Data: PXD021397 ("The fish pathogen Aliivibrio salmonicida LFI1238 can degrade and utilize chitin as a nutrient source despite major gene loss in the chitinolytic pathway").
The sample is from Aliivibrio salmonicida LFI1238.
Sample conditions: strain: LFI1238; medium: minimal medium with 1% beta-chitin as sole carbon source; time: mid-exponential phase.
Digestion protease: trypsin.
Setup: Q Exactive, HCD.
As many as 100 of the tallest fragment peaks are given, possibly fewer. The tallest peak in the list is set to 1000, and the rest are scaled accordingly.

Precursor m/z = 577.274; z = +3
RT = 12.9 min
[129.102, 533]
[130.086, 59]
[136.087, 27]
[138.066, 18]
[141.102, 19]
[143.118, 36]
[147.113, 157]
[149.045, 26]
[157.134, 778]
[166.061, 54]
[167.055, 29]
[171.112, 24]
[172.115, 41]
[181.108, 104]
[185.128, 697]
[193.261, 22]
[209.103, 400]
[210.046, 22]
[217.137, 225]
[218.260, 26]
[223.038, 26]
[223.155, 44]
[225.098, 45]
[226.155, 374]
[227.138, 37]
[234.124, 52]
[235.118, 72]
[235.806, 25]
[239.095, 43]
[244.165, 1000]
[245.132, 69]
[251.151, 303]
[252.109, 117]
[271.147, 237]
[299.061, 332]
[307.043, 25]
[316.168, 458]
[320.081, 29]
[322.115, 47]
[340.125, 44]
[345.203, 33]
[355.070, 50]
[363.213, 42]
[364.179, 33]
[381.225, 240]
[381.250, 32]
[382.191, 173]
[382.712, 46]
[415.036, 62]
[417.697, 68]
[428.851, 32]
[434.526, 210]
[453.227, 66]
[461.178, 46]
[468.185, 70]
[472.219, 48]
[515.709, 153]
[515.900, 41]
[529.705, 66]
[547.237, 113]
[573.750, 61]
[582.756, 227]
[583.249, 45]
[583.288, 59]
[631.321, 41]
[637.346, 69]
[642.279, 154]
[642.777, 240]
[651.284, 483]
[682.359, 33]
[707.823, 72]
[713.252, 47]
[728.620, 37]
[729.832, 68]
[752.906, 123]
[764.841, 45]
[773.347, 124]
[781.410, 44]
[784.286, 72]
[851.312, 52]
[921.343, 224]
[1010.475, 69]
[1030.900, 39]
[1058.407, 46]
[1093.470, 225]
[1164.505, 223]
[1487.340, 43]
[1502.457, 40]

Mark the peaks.
y1 +K (147.113), y2 +P (244.165), y3 +H (381.225), y5 +SD (583.288), y7 2+ +NH (417.697), y10 +GSD (1093.470), y10 2+ (547.237), y11 +A (1164.505), y11 2+ (582.756), y12 2+ +H (651.284), y13 2+ +I (707.823), y13 3+ (472.219), y14 2+ +M (773.347), y14 3+ (515.900), b2 +AL (185.128), b3 +M (316.168), b6 +IHA (637.346), b8 +GS (781.410), b10 +DN (1010.475), y1-H2O (129.102), y1-NH3 (130.086), y2-H2O (226.155), y2-NH3 (227.138), y3-H2O (363.213), y11-H2O 2+ (573.750), y12-H2O 2+ (642.279), y12-NH3 2+ (642.777), y14-NH3 2+ (764.841), a2 (157.134), internal HA-CO (181.108), internal HA (209.103), internal LM-CO (217.137), internal IH-CO (223.155), internal HS (225.098), internal HP (235.118), internal LM (245.132), internal IH (251.151), internal NH (252.109), internal HSD-H2O (322.115), internal HSD (340.125), internal MIH (382.191), internal MIHA (453.227)

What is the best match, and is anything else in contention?
* ALMIHAGSDNHSDHPK: 99%